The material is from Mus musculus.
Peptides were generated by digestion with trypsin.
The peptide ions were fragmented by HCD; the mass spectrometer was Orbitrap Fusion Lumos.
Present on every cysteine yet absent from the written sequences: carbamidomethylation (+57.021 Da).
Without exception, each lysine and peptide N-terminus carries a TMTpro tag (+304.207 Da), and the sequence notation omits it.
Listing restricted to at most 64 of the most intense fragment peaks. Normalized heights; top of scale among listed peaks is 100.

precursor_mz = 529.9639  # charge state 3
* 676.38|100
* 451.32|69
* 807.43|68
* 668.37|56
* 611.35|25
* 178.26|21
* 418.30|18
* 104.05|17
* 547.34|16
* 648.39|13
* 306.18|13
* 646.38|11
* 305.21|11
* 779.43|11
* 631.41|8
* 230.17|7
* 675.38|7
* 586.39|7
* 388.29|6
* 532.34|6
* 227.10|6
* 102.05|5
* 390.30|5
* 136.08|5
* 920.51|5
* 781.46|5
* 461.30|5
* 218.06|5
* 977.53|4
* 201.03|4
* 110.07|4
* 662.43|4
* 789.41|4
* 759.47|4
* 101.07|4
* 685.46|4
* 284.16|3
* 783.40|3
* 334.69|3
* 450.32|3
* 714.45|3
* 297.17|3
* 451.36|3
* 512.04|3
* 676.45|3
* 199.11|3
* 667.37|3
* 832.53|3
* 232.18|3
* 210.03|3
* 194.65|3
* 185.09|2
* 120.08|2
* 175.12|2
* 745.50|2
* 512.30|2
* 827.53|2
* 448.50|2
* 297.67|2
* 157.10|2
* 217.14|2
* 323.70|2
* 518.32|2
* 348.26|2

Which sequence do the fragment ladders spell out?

Precursor: m/z 529.9639; charge: 3+; neutral mass: 1586.870 Da.

y ions, from the C-terminus, starting at water plus a proton (19.018):
y1 451.32: +432.30 = K(+304.21)
y2 611.35: +160.03 = C(+57.02)
y3 668.37: +57.02 = G
y4 781.46: +113.09 = L/I
Between the last y ion and the whole peptide (MH+): 806.42 = unidentified residues

From a start of one proton (1.007), the b ions read from the N-terminal end:
b1 418.30: +417.29 = L/I with the terminal +304.21
b2 547.34: +129.04 = E
b3 676.38: +129.04 = E
b4 807.43: +131.05 = M
b5 920.51: +113.08 = L/I
b6 977.53: +57.02 = G
Final b -> MH+ less water: 592.34 = maybe C(+57.02) + K(+304.21); order not shown

The matching peptide is LEEMLGCK; 1586.866 Da is its calculated mass. The steps do not tell L from I, so the letters chosen there are not shown by the ladders.

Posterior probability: 0.99
Identified fragments:
- b3, 676.38
- y1, 451.32
- b4, 807.43
- y3, 668.37
- y2, 611.35
- b1, 418.30
- immonium M, 104.05
- b2, 547.34
- a3, 648.39
- y2^2, 306.18
- whole tag, 305.21
- a4, 779.43
- immonium E, 102.05
- a1, 390.30
- b5, 920.51
- y4, 781.46
- int. GC, 218.06
- b6, 977.53
- b4-H2O, 789.41
- y3^2, 334.69
- y2-NH3^2, 297.67